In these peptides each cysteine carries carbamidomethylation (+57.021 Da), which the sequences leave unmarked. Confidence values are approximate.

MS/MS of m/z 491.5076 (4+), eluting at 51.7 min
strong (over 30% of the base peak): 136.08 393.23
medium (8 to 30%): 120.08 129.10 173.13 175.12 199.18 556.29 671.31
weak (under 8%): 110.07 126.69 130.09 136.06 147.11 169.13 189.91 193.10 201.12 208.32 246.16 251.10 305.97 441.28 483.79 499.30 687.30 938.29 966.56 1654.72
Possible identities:
  TRKPLEALYGYDYFAR (good)
Mods: none | Calculated monoisotopic mass: 1961.9999 Da | Backbone bonds with an ion: 5 of 15 | Source protein: Serine hydrolase BPHL (BPHL, Q86WA6) | Organism: Homo sapiens | Measured neutral mass: 1962.001 Da | Stretches of unproven order: T1-Y11
Fragment matches: 120.08 -> immonium F, 136.08 -> immonium Y, 175.12 -> y1, 246.16 -> y2, 393.23 -> y3, 556.29 -> y4, 671.31 -> y5

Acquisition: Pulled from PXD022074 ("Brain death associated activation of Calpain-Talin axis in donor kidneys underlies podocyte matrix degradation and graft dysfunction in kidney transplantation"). The origin of the sample is Homo sapiens. The proteins underwent trypsin digestion. Instrument of acquisition: Q Exactive HF.